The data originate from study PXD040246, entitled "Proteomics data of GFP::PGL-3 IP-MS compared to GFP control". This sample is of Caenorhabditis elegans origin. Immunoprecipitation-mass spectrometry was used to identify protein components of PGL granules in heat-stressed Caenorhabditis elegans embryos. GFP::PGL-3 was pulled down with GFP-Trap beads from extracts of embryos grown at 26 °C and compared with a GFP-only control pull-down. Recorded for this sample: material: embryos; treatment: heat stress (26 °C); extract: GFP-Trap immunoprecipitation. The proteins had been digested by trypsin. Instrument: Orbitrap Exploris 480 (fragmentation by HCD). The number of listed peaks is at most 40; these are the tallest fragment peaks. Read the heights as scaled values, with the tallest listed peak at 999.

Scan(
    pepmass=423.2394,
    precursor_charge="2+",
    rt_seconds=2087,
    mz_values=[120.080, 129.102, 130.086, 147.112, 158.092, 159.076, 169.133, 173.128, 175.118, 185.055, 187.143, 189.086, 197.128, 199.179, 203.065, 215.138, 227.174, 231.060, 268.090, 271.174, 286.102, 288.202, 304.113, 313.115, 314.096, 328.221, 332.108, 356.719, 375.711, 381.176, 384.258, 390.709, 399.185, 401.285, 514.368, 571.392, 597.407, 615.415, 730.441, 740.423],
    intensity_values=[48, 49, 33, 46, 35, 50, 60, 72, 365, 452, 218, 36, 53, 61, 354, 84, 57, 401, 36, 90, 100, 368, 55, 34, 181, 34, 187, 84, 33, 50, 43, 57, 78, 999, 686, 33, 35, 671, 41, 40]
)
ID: DDTLLLR (very high)
PTMs: none; Calculated mass: 844.4654 Da; Explained intensity: 80%; Backbone bonds with an ion: 6 of 6; Precursor neutral mass: 844.464 Da
Fragment annotation: 158.092 y1-17 | 175.118 y1 | 187.143 int. TL-28 | 197.128 int. TL-18 | 199.179 int. LL-28 | 203.065 a2 | 215.138 int. TL | 227.174 int. LL | 231.060 b2 | 271.174 y2-17 | 288.202 y2 | 304.113 a3 | 314.096 b3-18 | 328.221 int. TLL | 332.108 b3 | 356.719 y6-18^2+ | 384.258 y3-17 | 401.285 y3 | 514.368 y4 | 597.407 y5-18 | 615.415 y5 | 730.441 y6